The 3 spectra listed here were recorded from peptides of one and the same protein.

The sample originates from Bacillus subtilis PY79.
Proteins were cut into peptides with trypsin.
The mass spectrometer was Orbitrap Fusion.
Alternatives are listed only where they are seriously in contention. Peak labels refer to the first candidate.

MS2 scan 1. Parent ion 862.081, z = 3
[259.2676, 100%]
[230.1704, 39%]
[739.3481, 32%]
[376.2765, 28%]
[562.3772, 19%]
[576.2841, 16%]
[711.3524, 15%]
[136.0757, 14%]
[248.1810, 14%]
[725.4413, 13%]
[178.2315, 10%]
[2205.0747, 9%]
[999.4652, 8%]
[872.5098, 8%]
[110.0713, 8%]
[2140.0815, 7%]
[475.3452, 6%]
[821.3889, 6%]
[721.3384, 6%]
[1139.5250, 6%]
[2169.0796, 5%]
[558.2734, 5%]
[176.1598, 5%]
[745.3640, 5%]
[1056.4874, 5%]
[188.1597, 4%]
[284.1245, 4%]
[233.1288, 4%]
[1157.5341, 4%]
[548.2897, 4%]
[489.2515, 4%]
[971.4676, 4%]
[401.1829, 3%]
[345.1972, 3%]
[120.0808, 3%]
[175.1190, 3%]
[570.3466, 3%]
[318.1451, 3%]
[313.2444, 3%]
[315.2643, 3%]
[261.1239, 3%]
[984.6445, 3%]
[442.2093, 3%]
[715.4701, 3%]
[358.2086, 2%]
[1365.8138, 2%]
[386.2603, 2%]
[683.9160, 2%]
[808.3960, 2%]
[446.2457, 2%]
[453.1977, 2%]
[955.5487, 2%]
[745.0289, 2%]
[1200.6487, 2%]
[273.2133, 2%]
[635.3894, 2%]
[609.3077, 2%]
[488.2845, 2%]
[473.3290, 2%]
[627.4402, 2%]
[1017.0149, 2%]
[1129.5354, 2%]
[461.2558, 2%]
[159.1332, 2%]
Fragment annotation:
120.0808,imm(F)
136.0757,imm(Y)
230.1704,cleaved tag
318.1451,internal PYG
345.1972,b1
376.2765,y1
461.2558,a3
475.3452,y2
489.2515,b3
548.2897,a4
558.2734,b4-H2O
562.3772,y3
576.2841,b4
711.3524,a5
721.3384,b5-H2O
725.4413,y4
739.3481,b5
872.5098,y5
955.5487,y6-CH4SO
971.4676,a7
999.4652,b7
1056.4874,b8
1129.5354,a9
1139.5250,b9-H2O
1157.5341,b9
1200.6487,y9-CH4SO
Suggested sequence: (+229.16)-N(+0.98)GSSYPYGTYSGTM(+15.99)FYSVK(+229.16) (prob. 0.99)

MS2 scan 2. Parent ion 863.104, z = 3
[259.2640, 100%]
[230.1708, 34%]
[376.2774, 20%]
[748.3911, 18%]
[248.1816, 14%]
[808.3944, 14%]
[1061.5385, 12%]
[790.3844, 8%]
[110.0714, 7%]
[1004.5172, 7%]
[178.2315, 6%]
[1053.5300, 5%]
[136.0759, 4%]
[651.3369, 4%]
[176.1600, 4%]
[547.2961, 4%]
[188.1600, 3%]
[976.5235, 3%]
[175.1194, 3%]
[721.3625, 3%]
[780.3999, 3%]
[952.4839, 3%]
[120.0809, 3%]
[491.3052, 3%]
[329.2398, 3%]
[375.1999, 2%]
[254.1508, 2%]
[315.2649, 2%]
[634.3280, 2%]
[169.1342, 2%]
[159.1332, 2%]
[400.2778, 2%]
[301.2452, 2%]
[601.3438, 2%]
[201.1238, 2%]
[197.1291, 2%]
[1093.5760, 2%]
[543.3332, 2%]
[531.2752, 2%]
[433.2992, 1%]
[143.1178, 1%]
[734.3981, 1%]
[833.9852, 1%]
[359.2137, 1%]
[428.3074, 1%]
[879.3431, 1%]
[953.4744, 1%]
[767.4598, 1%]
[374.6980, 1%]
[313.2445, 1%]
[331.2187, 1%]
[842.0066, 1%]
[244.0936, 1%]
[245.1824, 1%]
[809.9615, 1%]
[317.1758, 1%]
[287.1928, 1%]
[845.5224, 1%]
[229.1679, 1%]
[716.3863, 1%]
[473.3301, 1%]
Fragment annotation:
120.0809,imm(F)
230.1708,cleaved tag
254.1508,internal PVG
331.2187,b1
374.6980,y4²⁺
376.2774,y1
491.3052,y2
547.2961,b3
634.3280,b4
651.3369,y3
721.3625,b5
748.3911,y4
780.3999,a6
790.3844,b6-H2O
808.3944,b6
952.4839,y6
976.5235,a8
1004.5172,b8
1053.5300,y7
1061.5385,b9
Suggested sequence: (+229.16)-TTN(+0.98)SSSPVGLSSSVTGFPC(+57.02)DK(+229.16) (prob. 0.95)

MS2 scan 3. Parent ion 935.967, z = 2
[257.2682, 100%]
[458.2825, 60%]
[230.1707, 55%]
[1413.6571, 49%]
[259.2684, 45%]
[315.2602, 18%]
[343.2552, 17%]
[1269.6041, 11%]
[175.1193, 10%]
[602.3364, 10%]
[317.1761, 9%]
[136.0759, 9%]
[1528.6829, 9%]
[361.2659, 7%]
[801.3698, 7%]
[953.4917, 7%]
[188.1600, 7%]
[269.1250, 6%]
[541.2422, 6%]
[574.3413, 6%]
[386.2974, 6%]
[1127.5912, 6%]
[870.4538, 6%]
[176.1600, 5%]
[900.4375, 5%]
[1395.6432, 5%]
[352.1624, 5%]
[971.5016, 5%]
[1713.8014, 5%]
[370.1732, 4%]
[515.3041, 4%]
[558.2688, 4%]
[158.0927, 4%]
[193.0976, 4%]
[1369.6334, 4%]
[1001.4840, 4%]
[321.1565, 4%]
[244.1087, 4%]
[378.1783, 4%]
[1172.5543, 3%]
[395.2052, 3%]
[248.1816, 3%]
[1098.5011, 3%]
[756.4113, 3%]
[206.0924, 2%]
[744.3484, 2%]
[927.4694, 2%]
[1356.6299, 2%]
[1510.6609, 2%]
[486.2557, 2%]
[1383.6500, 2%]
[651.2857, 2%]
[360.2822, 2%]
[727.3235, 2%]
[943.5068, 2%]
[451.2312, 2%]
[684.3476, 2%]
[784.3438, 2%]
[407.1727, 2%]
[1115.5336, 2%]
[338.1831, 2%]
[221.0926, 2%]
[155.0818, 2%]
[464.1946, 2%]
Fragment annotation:
136.0759,imm(Y)
155.0818,internal PG
158.0927,y1-NH3
175.1193,y1
193.0976,internal YG-CO
221.0926,internal YG
230.1707,cleaved tag
244.1087,internal GW
269.1250,internal PGN
315.2602,a1
321.1565,y2-NH3
338.1831,y2
343.2552,b1
370.1732,internal PGNT
378.1783,y3-NH3
395.2052,y3
407.1727,internal GWY
458.2825,b2
464.1946,internal GWYG
515.3041,b3
541.2422,y4-NH3
558.2688,y4
574.3413,a4
602.3364,b4
727.3235,y5-NH3
744.3484,y5
756.4113,b6
784.3438,y6-NH3
801.3698,y6
870.4538,b7
900.4375,y7
943.5068,a8
953.4917,b8-H2O
971.5016,b8
1001.4840,y8
1098.5011,y9-NH3
1115.5336,y9
1127.5912,b10
1172.5543,y10
1269.6041,y11
1356.6299,y12
1395.6432,y13-H2O
1413.6571,y13
1528.6829,y14
Suggested sequence: (+229.16)-LN(+0.98)GSPGNTVGWYGYR (prob. 0.99)

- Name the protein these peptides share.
  Extracellular metalloprotease (mpr, P39790).

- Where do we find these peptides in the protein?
  NGSSYPYGTYSGTMFYSVK (166-184), LNGSPGNTVGWYGYR (201-215), TTNSSSPVGLSSSVTGFPCDK (216-236).

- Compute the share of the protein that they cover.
  18% coverage, from 55 of 313 residues.